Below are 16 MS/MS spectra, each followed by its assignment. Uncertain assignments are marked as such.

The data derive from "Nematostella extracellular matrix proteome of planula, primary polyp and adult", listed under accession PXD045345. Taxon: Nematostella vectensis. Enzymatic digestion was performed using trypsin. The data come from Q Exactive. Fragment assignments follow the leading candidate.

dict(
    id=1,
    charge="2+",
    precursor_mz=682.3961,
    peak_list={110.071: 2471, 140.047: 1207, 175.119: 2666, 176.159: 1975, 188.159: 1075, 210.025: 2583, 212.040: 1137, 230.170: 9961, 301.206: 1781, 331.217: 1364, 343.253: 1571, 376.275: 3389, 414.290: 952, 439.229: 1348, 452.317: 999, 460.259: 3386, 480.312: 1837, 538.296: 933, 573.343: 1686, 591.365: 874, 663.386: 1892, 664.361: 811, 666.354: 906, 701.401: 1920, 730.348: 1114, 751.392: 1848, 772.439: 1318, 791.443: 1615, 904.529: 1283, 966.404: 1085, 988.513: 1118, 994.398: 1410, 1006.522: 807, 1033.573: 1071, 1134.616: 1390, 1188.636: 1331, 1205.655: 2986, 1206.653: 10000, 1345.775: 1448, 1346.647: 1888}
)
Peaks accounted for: y(1) +K[TMT6plex] 376.28, y(4) +GSA 591.37, b(1) +[TMT6plex]-A 301.21, b(2) +I 414.29, b(8) 988.51, cleaved tag 230.17
Interpretation: [TMT6plex]-AIETEGSAK[TMT6plex]
Posterior probability: 0.80
Also possible: another sequence or form, probability 0.20
Measured neutral mass: 1362.778 Da

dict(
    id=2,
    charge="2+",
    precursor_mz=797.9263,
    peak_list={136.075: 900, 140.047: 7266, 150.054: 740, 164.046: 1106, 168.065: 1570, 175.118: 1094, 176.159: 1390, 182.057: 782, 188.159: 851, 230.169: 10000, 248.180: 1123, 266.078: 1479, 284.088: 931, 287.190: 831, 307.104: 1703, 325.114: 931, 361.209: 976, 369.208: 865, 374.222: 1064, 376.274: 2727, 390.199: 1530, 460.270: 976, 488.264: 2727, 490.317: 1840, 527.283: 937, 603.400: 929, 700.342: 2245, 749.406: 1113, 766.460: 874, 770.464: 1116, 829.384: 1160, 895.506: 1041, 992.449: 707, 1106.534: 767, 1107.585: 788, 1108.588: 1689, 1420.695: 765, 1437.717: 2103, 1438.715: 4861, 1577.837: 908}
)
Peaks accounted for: y(1) +K[TMT6plex] 376.27, y(2) +N 490.32, y(3) +L 603.40, y(4) +Y 766.46, y(5) +E 895.51, y(7) +PD 1107.59, b(1) +[TMT6plex]-G 287.19, b(2) +S 374.22, b(3) +N 488.26, b(5) +PD 700.34, b(6) +E 829.38, b(7) +Y 992.45, a(3) 460.27, imm Y 136.08, cleaved tag 230.17
Interpretation: [TMT6plex]-GSNPDEYLNK[TMT6plex]
Posterior probability: 0.99
Also possible: nothing close
Taxon: Nematostella vectensis | Measured neutral mass: 1593.838 Da | Residues whose order the peaks leave open: P4-D5

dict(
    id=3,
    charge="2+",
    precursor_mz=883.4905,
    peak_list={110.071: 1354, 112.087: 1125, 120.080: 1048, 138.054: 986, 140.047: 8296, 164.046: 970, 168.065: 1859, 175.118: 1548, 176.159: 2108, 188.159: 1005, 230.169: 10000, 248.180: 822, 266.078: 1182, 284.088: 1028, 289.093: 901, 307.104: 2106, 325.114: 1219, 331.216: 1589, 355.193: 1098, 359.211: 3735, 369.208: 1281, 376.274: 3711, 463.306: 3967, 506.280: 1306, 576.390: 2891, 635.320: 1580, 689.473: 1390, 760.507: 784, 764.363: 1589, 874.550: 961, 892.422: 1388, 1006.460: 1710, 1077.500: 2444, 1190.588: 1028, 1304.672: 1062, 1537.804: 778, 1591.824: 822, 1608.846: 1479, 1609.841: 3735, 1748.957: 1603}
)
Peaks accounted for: y(1) +K[TMT6plex] 376.27, y(2) +S 463.31, y(3) +L 576.39, y(4) +I 689.47, y(5) +A 760.51, y(6) +N 874.55, b(1) +[TMT6plex]-E 359.21, b(2) +F 506.28, b(3) +E 635.32, b(4) +E 764.36, b(5) +Q 892.42, b(6) +N 1006.46, b(7) +A 1077.50, b(8) +I 1190.59, a(1) 331.22, imm F 120.08, cleaved tag 230.17
Interpretation: [TMT6plex]-EFEEQNAILSK[TMT6plex]
Posterior probability: 0.99
Also possible: nothing close
Taxon: Nematostella vectensis | Measured neutral mass: 1764.966 Da | Residues whose order the peaks leave open: none

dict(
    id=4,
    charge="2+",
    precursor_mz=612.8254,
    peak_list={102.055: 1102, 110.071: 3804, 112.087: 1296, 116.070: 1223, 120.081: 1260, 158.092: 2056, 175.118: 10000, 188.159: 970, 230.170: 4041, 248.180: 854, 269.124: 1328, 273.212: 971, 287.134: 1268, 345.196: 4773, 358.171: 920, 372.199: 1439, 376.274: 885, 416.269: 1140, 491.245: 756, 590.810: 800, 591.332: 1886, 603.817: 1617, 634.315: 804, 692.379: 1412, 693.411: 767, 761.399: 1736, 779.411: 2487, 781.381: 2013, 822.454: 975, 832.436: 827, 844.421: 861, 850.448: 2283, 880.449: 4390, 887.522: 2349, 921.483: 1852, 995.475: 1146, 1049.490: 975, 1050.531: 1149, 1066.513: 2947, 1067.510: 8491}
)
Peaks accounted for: y(1) +R 175.12, y(6) 634.32, y(7) +F 781.38, y(8) +V 880.45, b(1) +[TMT6plex]-D 345.20, b(3) +VF 591.33, b(4) +T 692.38, b(5) +S 779.41, b(6) +A 850.45, b(7) +A 921.48, b(8) +E 1050.53, y(1)-NH3 158.09, y(2)-NH3 287.13, y(3)-NH3 358.17, b(5)-H2O 761.40, b(6)-H2O 832.44, a(2) 416.27, a(6) 822.45, parent-H2O^2+ 603.82, imm E 102.06, imm R-NH3 112.09, imm F 120.08, cleaved tag 230.17
Interpretation: [TMT6plex]-DVFTSAAER
Posterior probability: 0.99
Also possible: nothing close
Taxon: Nematostella vectensis | Measured neutral mass: 1223.636 Da | Residues whose order the peaks leave open: none

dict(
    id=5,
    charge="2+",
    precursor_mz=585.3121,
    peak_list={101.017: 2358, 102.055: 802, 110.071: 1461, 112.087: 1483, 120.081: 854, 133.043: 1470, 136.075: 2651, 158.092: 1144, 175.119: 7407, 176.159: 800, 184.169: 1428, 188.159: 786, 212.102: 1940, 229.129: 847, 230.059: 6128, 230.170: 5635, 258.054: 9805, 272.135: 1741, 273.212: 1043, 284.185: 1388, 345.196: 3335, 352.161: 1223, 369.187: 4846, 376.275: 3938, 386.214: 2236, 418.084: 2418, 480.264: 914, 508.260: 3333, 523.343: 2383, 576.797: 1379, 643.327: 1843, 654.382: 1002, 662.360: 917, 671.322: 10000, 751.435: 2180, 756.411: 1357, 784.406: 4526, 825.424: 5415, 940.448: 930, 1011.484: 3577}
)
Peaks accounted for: y(1) +R 175.12, y(3) +PN 386.21, y(5) +YI 662.36, y(6) +Y 825.42, b(1) +[TMT6plex]-D 345.20, b(2) +Y 508.26, b(3) +Y 671.32, b(4) +I 784.41, y(1)-NH3 158.09, y(2)-NH3 272.14, y(3)-NH3 369.19, a(2) 480.26, a(3) 643.33, a(4) 756.41, parent-NH3^2+ 576.80, internal PN 212.10, imm R-NH3 112.09, imm Y 136.08, cleaved tag 230.17
Interpretation: [TMT6plex]-DYYIPNR
Posterior probability: 0.99
Also possible: nothing close
Taxon: Nematostella vectensis | Measured neutral mass: 1168.610 Da | Residues whose order the peaks leave open: P5-N6

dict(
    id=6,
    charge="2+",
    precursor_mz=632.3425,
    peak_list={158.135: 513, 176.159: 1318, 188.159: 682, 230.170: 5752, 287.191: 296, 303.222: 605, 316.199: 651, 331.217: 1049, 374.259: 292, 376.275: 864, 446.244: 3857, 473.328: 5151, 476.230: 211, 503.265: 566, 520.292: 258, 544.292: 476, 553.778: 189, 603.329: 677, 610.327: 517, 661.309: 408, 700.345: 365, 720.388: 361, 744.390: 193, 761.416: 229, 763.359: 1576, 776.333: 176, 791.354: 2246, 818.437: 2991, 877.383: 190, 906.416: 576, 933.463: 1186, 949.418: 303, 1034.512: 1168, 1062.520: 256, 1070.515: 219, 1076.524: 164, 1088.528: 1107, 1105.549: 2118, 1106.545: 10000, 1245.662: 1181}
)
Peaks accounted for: y(1) +K[TMT6plex] 376.28, y(2) +P 473.33, y(4) +SC[Carbamidomethyl] 720.39, b(4) 544.29, b(6) +SC[Carbamidomethyl] 791.35, a(6) 763.36, cleaved tag 230.17
Interpretation: [TMT6plex]-AAGDSC[Carbamidomethyl]PK[TMT6plex]
Posterior probability: 0.70
Also possible: another sequence or form, probability 0.30
Measured neutral mass: 1262.670 Da

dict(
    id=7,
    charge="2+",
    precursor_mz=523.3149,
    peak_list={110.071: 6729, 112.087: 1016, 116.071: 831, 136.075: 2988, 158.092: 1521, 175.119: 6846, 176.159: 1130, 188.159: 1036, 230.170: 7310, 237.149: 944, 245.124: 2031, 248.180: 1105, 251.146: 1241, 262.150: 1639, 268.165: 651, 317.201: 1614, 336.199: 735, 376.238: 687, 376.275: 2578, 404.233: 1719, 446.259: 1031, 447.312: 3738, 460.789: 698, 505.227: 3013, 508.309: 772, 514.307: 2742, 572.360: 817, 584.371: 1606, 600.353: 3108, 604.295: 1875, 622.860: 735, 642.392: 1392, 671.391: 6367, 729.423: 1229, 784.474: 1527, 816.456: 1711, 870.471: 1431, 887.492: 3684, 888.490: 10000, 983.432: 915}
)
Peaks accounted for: y(1) +R 175.12, y(2) +S 262.15, y(6) 642.39, y(7) +S 729.42, b(1) +[TMT6plex]-S 317.20, b(2) +S 404.23, b(4) +PV 600.35, b(5) +A 671.39, b(6) +I 784.47, y(1)-NH3 158.09, y(2)-NH3 245.12, a(2) 376.24, a(4) 572.36, parent-H2O^2+ 514.31, internal PVA 268.17, imm R-NH3 112.09, cleaved tag 230.17
Interpretation: [TMT6plex]-SSPVAISR
Posterior probability: 0.99
Also possible: nothing close
Taxon: Nematostella vectensis | Measured neutral mass: 1044.615 Da | Residues whose order the peaks leave open: P3-V4

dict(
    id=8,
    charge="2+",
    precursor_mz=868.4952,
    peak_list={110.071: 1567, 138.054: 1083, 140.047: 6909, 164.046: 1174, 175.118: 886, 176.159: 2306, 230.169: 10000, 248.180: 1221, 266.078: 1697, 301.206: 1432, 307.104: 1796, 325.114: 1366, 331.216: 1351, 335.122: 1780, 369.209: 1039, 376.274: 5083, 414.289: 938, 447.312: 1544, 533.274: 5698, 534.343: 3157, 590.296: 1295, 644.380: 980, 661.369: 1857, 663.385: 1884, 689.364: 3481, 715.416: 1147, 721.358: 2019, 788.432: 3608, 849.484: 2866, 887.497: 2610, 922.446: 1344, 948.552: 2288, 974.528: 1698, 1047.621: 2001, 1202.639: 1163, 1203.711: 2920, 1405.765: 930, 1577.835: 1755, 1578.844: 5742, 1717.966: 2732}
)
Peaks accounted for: y(1) +K[TMT6plex] 376.27, y(2) +A 447.31, y(3) +S 534.34, y(4) +E 663.39, y(6) +SV 849.48, y(7) +V 948.55, y(8) +V 1047.62, y(10) +GV 1203.71, y(12) +SD 1405.77, b(1) +[TMT6plex]-T 331.22, b(3) +SD 533.27, b(4) +G 590.30, b(5) +V 689.36, b(6) +V 788.43, b(7) +V 887.50, b(8) +S 974.53, b(10) +VE 1202.64, a(5) 661.37, cleaved tag 230.17
Interpretation: [TMT6plex]-TSDGVVVSVESAK[TMT6plex]
Posterior probability: 0.99
Also possible: nothing close
Taxon: Nematostella vectensis | Measured neutral mass: 1734.976 Da | Residues whose order the peaks leave open: S2-D3

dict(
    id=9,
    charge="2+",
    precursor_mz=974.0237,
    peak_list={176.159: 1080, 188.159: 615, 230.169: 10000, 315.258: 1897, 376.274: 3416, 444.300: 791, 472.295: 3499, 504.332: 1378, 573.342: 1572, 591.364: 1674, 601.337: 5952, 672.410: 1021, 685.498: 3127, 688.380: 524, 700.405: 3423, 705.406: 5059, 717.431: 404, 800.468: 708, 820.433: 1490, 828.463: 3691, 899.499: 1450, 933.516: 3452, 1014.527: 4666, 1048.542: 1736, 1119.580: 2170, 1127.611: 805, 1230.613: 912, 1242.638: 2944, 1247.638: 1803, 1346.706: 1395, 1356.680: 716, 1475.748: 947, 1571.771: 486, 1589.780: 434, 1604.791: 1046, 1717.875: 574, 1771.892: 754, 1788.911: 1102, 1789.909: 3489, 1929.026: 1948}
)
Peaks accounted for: y(1) +K[TMT6plex] 376.27, y(5) 800.47, y(9) 1247.64, y(10) +V 1346.71, y(11) +E 1475.75, y(12) +E 1604.79, b(2) +[TMT6plex]-LE 472.30, b(3) +E 601.34, b(4) +V 700.41, b(12) 1571.77, y(9)-NH3 1230.61, a(1) 315.26, a(2) 444.30, a(3) 573.34
Interpretation: [TMT6plex]-LEEVMTSQSEHAK[TMT6plex]
Posterior probability: 0.90
Also possible: nothing close
Taxon: Nematostella vectensis | Measured neutral mass: 1946.033 Da | Residues whose order the peaks leave open: M5-Q8, S9-A12

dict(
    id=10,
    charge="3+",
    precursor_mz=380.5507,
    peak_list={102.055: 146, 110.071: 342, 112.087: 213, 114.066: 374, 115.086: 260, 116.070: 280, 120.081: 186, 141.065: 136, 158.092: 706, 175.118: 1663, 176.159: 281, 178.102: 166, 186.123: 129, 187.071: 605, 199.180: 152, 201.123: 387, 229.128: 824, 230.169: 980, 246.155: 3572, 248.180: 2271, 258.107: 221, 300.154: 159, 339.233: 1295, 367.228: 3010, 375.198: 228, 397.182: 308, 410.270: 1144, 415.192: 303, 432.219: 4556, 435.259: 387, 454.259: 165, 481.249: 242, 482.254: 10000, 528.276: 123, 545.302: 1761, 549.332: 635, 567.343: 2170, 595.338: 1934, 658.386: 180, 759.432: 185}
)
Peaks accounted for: y(1) +R 175.12, y(2) +A 246.16, y(3) +E 375.20, y(4) +G 432.22, y(5) +I 545.30, y(6) +L 658.39, b(1) +[TMT6plex]-H 367.23, b(2) +D 482.25, b(3) +L 595.34, y(1)-NH3 158.09, y(2)-NH3 229.13, y(4)-NH3 415.19, y(5)-NH3 528.28, a(1) 339.23, a(2) 454.26, a(3) 567.34, internal GE 187.07, internal GEA 258.11, internal IGE 300.15, imm E 102.06, imm H 110.07, imm R-NH3 112.09, cleaved tag 230.17
Interpretation: [TMT6plex]-HDLIGEAR
Posterior probability: 0.99
Also possible: nothing close
Taxon: Nematostella vectensis | Measured neutral mass: 1138.630 Da | Residues whose order the peaks leave open: none

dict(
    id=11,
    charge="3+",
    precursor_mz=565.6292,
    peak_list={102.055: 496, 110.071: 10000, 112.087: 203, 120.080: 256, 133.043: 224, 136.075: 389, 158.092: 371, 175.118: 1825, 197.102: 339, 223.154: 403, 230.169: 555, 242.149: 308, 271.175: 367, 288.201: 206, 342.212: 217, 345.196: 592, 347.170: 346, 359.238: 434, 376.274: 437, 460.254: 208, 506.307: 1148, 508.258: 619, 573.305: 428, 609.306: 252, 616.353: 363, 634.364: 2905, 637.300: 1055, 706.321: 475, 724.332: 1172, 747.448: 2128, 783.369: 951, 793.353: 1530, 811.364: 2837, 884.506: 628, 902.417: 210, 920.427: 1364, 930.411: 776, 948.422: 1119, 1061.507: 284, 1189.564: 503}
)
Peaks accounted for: y(1) +R 175.12, y(2) +I 288.20, y(3) +A 359.24, y(4) +F 506.31, y(5) +Q 634.36, y(6) +I 747.45, y(7) +H 884.51, b(1) +[TMT6plex]-D 345.20, b(2) +Y 508.26, b(3) +E 637.30, b(4) +S 724.33, b(5) +S 811.36, b(6) +H 948.42, b(7) +I 1061.51, b(8) +Q 1189.56, y(1)-NH3 158.09, y(2)-NH3 271.18, y(3)-NH3 342.21, b(4)-H2O 706.32, b(5)-H2O 793.35, b(6)-H2O 930.41, a(3) 609.31, a(5) 783.37, a(6) 920.43, internal IQ 242.15, internal QFA 347.17, internal IQFA 460.25, imm E 102.06, imm H 110.07, imm R-NH3 112.09, imm F 120.08, imm Y 136.08, cleaved tag 230.17
Interpretation: [TMT6plex]-DYESSHIQFAIR
Posterior probability: 0.99
Also possible: nothing close
Taxon: Nematostella vectensis | Measured neutral mass: 1693.866 Da | Residues whose order the peaks leave open: none

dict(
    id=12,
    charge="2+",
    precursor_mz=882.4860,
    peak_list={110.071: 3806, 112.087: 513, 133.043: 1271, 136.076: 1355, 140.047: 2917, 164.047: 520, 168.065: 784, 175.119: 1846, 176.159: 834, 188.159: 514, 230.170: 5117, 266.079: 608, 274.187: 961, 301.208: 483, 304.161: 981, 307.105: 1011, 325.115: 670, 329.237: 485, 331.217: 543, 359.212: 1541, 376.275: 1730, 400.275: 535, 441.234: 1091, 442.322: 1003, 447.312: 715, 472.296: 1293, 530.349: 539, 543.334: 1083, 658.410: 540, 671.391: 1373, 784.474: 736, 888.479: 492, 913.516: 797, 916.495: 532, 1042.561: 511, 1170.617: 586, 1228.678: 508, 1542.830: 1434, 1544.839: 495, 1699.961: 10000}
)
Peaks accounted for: y(1) +K[TMT6plex] 376.28, y(2) +A 447.31, b(1) +[TMT6plex]-E 359.21, b(2) +L 472.30, b(3) +A 543.33, b(4) +Q 671.39, b(5) +L 784.47, b(6) +E 913.52, b(7) +E 1042.56, b(8) +Q 1170.62, y(3)-CH4SO 530.35, y(4)-CH4SO 658.41, y(6)-CH4SO 916.50, y(9)-CH4SO 1228.68, a(1) 331.22, cleaved tag 230.17
Interpretation: [TMT6plex]-ELAQLEEQM[Oxidation]AK[TMT6plex]
Posterior probability: 0.99
Also possible: nothing close
Taxon: Nematostella vectensis | Measured neutral mass: 1762.957 Da | Residues whose order the peaks leave open: none

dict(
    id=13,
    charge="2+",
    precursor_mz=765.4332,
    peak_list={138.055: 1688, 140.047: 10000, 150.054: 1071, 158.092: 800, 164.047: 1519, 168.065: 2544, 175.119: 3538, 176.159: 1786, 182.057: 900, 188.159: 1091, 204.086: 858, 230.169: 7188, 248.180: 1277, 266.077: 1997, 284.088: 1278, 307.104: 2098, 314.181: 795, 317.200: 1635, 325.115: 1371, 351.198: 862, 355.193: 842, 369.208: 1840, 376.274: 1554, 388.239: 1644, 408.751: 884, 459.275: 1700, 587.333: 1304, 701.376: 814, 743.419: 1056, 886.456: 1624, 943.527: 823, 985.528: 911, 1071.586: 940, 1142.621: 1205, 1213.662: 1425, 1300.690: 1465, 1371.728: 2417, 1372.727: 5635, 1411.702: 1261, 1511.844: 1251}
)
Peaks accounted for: y(1) +R 175.12, y(9) 943.53, y(10) +Q 1071.59, y(11) +A 1142.62, y(12) +A 1213.66, b(1) +[TMT6plex]-S 317.20, b(2) +A 388.24, b(3) +A 459.28, b(4) +Q 587.33, b(5) +N 701.38, b(7) +GQ 886.46, b(8) +V 985.53, y(1)-NH3 158.09, y(3)-NH3 314.18, cleaved tag 230.17
Interpretation: [TMT6plex]-SAAQNGQVTLGVR
Posterior probability: 0.99
Also possible: nothing close
Taxon: Nematostella vectensis | Measured neutral mass: 1528.852 Da | Residues whose order the peaks leave open: G6-Q7, T9-V12

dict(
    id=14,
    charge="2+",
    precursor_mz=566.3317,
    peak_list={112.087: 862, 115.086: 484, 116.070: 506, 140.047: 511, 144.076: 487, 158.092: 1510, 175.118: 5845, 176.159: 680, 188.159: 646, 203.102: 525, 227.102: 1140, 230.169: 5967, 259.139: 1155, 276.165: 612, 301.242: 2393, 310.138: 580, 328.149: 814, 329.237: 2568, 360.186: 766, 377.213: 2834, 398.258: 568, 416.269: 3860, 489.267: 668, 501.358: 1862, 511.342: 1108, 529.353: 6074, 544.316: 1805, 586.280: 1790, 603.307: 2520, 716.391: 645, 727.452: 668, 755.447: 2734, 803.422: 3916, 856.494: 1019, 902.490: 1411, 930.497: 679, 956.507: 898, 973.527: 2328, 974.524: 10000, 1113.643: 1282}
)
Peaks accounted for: y(1) +R 175.12, y(2) +T 276.17, y(3) +T 377.21, y(5) +PE 603.31, y(6) +I 716.39, y(7) +S 803.42, b(1) +[TMT6plex]-V 329.24, b(2) +S 416.27, b(3) +I 529.35, b(5) +PE 755.45, b(6) +T 856.49, y(1)-NH3 158.09, y(2)-NH3 259.14, y(3)-NH3 360.19, y(5)-NH3 586.28, b(2)-H2O 398.26, b(3)-H2O 511.34, a(1) 301.24, a(3) 501.36, a(5) 727.45, internal TT 203.10, internal PE 227.10, internal PET-H2O 310.14, internal PET 328.15, imm R-NH3 112.09, cleaved tag 230.17
Interpretation: [TMT6plex]-VSIPETTR
Posterior probability: 0.99
Also possible: nothing close
Taxon: Nematostella vectensis | Measured neutral mass: 1130.649 Da | Residues whose order the peaks leave open: P4-E5

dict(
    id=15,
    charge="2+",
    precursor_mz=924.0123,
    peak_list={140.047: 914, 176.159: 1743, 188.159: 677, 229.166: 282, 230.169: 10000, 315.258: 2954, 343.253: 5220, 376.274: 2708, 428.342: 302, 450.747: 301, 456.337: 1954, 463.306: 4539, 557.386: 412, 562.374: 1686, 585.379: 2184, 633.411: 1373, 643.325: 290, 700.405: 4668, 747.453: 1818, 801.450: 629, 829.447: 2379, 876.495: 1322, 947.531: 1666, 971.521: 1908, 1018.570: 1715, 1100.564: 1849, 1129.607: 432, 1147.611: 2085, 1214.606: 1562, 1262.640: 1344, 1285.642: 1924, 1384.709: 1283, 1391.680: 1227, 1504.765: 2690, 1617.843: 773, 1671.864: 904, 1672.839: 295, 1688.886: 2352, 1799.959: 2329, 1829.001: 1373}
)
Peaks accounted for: y(1) +K[TMT6plex] 376.27, y(2) +S 463.31, y(3) +V 562.37, y(4) +A 633.41, y(5) +N 747.45, y(6) +E 876.50, y(7) +A 947.53, y(8) +A 1018.57, y(9) +E 1147.61, y(10) +D 1262.64, y(11) +E 1391.68, y(12) +L 1504.77, b(1) +[TMT6plex]-I 343.25, b(2) +L 456.34, b(3) +E 585.38, b(4) +D 700.41, b(5) +E 829.45, b(7) +AA 971.52, b(8) +E 1100.56, b(9) +N 1214.61, b(10) +A 1285.64, b(11) +V 1384.71, y(9)-H2O 1129.61, a(1) 315.26, a(2) 428.34, a(3) 557.39, a(5) 801.45, cleaved tag 230.17
Interpretation: [TMT6plex]-ILEDEAAENAVSK[TMT6plex]
Posterior probability: 0.99
Also possible: nothing close
Taxon: Nematostella vectensis | Measured neutral mass: 1846.010 Da | Residues whose order the peaks leave open: none

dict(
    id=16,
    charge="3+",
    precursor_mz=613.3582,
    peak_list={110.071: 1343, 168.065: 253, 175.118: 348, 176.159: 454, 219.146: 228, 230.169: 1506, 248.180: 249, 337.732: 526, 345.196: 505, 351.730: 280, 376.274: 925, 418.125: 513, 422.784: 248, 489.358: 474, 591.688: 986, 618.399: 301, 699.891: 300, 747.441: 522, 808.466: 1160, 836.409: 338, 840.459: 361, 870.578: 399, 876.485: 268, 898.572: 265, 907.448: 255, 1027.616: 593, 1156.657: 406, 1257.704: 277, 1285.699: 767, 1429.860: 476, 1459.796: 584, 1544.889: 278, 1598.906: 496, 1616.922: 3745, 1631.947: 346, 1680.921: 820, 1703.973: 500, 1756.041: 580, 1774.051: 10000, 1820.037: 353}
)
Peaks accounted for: y(1) +K[TMT6plex] 376.27, y(2) +L 489.36, y(3) +E 618.40, y(4) +E 747.44, y(5) +E 876.49, b(1) +[TMT6plex]-D 345.20, b(2)^2+ +K[TMT6plex] 351.73, y(8)-CH4SO 1429.86, b(4)-CH4SO 898.57, b(5)-CH4SO 1027.62, b(6)-CH4SO 1156.66, b(7)-CH4SO 1285.70, cleaved tag 230.17
Interpretation: [TMT6plex]-DK[TMT6plex]M[Oxidation]LEEELK[TMT6plex]
Posterior probability: 0.90
Also possible: nothing close
Taxon: Nematostella vectensis | Measured neutral mass: 1837.053 Da | Residues whose order the peaks leave open: M3-L4